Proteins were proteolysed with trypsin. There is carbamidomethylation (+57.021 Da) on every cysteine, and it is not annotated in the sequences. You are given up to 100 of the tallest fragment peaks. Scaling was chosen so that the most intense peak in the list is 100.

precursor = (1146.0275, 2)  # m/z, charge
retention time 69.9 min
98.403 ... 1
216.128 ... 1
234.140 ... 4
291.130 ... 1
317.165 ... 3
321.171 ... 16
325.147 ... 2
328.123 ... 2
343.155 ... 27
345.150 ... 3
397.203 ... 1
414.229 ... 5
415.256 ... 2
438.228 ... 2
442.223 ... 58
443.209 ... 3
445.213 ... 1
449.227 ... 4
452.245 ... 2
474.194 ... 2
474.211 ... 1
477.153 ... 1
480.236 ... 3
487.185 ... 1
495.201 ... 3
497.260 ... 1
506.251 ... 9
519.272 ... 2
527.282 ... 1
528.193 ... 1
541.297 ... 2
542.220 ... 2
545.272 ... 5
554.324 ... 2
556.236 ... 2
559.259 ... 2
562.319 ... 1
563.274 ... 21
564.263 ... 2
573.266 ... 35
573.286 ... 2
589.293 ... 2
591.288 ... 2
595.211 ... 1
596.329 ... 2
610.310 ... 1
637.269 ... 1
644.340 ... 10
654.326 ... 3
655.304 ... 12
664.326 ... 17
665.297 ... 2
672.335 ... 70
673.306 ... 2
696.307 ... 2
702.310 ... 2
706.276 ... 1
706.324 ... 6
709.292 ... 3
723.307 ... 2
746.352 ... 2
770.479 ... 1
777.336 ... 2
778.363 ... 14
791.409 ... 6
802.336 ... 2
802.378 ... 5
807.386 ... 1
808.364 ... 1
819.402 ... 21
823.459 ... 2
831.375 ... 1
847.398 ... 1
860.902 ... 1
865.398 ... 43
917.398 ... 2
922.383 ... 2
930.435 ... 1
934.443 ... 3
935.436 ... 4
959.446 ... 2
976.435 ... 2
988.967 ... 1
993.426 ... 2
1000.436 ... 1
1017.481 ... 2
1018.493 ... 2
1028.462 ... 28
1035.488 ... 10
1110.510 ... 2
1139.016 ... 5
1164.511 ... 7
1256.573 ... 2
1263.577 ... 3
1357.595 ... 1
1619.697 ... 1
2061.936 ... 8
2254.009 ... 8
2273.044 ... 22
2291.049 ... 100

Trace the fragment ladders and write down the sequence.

The precursor has m/z 1146.0275 and charge 2+, which gives a neutral mass of 2290.040 Da.

Series: y; read from: C-terminus; start: water plus a proton (19.018):
y2 234.140: +215.122 = possibly K + S
y3 321.171: +87.031 = S
y4 449.227: +128.056 = Q
y5 506.251: +57.024 = G
y6 563.274: +57.023 = G
y7 664.326: +101.052 = T
y8 778.363: +114.037 = N
y9 865.398: +87.035 = S
y10 1028.462: +163.064 = Y
y12 1256.573: +228.111 = possibly D + L/I, or E + V, or M + P
y? 1619.697: +363.124 = residues left unassigned
Mass difference, last y ion to MH+: 671.35 = residues left unassigned

b series from the N-terminal end, starting value H+ (1.007):
b? 343.155: +342.148 = residues left unassigned
b? 442.223: +99.068 = V
b? 573.266: +131.043 = M
b? 672.335: +99.069 = V
b? 819.402: +147.067 = F
b? 934.443: +115.041 = D
b? 1035.488: +101.045 = T
b? 1164.511: +129.023 = E
b? 1263.577: +99.066 = V

Together the steps give (342.148 Da)VMVFDTEVYSNTGGQS(215.122 Da), with each open stretch written as its mass.

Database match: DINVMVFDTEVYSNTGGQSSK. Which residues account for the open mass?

DIN accounts for the 342.148 gap (calc. 342.154).
SK accounts for the 215.122 gap (calc. 215.127).
Peptide mass: 2290.042 Da (calculated).

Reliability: 99%
Peak annotations: y2-H2O (216.128), y2 (234.140), y3 (321.171), b3-H2O (325.147), b3 (343.155), a4 (414.229), b4 (442.223), y4 (449.227), y5 (506.251), y6-H2O (545.272), b5-NH3 (556.236), y6 (563.274), y11^2+ (564.263), b5 (573.266), a6 (644.340), b6-H2O (654.326), b6-NH3 (655.304), y7 (664.326), b6 (672.335), y8 (778.363), a7 (791.409), b7-NH3 (802.378), b7 (819.402), y9-H2O (847.398), y9 (865.398), b8-NH3 (917.398), b8 (934.443), b9-H2O (1017.481), b9-H2O isotope (1018.493), y10 (1028.462), b9 (1035.488), y11-NH3 (1110.510), b10 (1164.511), y12 (1256.573), b11 (1263.577), y13 (1357.595), y15 (1619.697)